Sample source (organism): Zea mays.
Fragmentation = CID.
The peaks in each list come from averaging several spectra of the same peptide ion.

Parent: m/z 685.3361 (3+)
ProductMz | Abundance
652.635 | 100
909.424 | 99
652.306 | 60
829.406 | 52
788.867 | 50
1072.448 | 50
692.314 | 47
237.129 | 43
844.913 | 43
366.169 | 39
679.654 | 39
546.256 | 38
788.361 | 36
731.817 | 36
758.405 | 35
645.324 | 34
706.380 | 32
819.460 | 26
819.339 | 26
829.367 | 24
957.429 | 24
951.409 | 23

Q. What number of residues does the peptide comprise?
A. It has 17 residues.

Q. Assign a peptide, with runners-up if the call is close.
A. VHELLNLYN[Deamidated]QHDVSTDR
Probability correct: 95%

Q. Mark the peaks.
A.
b2	237.129
b3	366.169
y16^3	652.306
y16^3+i	652.635
precursor-17^3	679.654
y6	692.314
b6	706.380
y12^2	731.817
y13^2	788.361
b13^2	788.867
b7	819.460
y7	829.367
y14^2	844.913
y15^2	909.424
y8	957.429
y9	1072.448